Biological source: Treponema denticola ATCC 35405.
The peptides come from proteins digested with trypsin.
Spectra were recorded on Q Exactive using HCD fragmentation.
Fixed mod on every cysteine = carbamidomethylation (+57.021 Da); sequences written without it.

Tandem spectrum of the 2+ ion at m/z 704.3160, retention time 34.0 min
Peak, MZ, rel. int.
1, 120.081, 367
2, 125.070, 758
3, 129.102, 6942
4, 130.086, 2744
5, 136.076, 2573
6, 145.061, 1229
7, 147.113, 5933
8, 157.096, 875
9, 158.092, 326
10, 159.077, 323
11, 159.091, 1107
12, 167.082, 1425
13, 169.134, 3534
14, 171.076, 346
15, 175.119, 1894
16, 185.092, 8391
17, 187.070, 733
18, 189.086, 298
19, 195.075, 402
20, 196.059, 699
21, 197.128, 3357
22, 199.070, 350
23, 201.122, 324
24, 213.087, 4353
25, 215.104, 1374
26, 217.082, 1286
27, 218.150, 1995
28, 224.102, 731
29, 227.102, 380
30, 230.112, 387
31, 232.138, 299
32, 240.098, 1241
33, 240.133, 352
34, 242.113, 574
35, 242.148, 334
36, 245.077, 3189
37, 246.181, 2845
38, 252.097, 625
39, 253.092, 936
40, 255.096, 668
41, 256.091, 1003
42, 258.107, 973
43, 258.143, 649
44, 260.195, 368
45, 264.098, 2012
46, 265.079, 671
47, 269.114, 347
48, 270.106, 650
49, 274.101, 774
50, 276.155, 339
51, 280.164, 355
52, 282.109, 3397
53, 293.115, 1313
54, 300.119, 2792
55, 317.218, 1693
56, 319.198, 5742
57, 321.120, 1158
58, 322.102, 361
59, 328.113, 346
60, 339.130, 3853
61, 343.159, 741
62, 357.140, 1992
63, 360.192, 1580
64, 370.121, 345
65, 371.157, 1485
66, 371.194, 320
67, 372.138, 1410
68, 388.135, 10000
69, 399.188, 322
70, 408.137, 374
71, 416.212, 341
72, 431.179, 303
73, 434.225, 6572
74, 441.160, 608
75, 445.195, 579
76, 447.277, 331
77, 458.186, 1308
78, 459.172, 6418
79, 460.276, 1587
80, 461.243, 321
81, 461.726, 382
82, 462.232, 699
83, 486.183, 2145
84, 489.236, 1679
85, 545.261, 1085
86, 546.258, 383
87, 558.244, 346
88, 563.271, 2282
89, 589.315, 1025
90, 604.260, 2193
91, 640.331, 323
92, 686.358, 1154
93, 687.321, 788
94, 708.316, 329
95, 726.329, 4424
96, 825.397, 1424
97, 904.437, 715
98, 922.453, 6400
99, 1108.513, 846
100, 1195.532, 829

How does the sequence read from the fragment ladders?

Converting the precursor at m/z 704.3160 (2+) to neutral mass gives 1406.617 Da.

Starting from water plus a proton (19.018), the y series reads from the C-terminus:
y1 147.113: +128.095 = K
y2 218.150: +71.037 = A
y3 319.198: +101.048 = T
y4 434.225: +115.027 = D
y5 563.271: +129.046 = E
y6 726.329: +163.058 = Y
y7 825.397: +99.068 = V
y8 922.453: +97.056 = P
y? 1108.513: +186.060 = possibly W, or A + D, or E + G (order not shown)
Delta mass, final y ion to intact peptide (MH+): 299.11 = a stretch that the mass alone does not identify

The b ions, taken from the N-terminus, build up from a proton (1.007):
b2 213.087: +212.080 = possibly D + P (order not shown)
b3 300.119: +87.032 = S
b4 357.140: +57.021 = G
b5 486.183: +129.043 = E

That gives {212.080}SGEPVYEDTAK; these steps do not settle the rest.

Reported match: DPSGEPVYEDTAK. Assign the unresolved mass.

DP accounts for the 212.080 gap (calc. 212.080).
Calculated mass 1406.620 Da; observed 1406.617 Da.

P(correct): 0.99
Fragment annotation: 147.113 -> y1 | 218.150 -> y2 | 319.198 -> y3 | 434.225 -> y4 | 563.271 -> y5 | 726.329 -> y6 | 825.397 -> y7 | 922.453 -> y8 | 461.726 -> y8 2+ | 1108.513 -> y10 | 213.087 -> b2 | 300.119 -> b3 | 357.140 -> b4 | 486.183 -> b5 | 129.102 -> y1-H2O | 130.086 -> y1-NH3 | 201.122 -> y2-NH3 | 416.212 -> y4-H2O | 545.261 -> y5-H2O | 708.316 -> y6-H2O | 904.437 -> y8-H2O | 195.075 -> b2-H2O | 282.109 -> b3-H2O | 339.130 -> b4-H2O | 185.092 -> a2 | 458.186 -> a5 | 145.061 -> int. SG | 159.077 -> int. GE-CO | 169.134 -> int. PV-CO | 187.070 -> int. GE | 189.086 -> int. DT-CO | 197.128 -> int. PV | 199.070 -> int. DT-H2O | 217.082 -> int. DT | 224.102 -> int. PSG-H2O | 227.102 -> int. EP | 242.113 -> int. PSG | 245.077 -> int. ED | 256.091 -> int. SGE-H2O | 274.101 -> int. SGE | 293.115 -> int. YE | 360.192 -> int. PVY | 371.157 -> int. PSGE | 408.137 -> int. YED | 489.236 -> int. EPVY | 604.260 -> int. PVYED | 136.076 -> Imm-Y